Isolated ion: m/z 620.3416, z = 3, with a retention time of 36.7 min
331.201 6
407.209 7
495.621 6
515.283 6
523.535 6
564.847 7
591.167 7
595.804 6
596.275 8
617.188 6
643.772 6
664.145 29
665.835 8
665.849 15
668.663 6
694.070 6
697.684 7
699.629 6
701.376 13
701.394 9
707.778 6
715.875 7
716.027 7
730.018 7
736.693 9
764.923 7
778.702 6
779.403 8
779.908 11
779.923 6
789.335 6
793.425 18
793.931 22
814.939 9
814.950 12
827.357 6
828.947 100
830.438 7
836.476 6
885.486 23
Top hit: AWFRMKYPHIVVGALA
How sure: 90%
Other contenders: none
Mods: none
Chemical formula: C90H135N23O18S
Theoretical neutral mass: 1858.0076 Da
Share of listed intensity explained: 42%
Backbone bonds with an ion: 5 of 15
Source protein: Lysosomal Pro-X carboxypeptidase (Prcp, Q7TMR0)
Residues: 184-199
Organism: Mus musculus
Ion assignments:
ion	m/z
y4	331.201
b10++	665.849
b12++	764.923
b13++	793.425
b13++ 13C	793.931
b14++	828.947
b15++	885.486

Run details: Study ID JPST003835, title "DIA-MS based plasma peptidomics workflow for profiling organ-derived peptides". Taxon: Mus musculus. Sample details: material: kidney; extract: endogenous peptide extract. Digestion protocol: none (no protease). Spectra were acquired on timsTOF HT.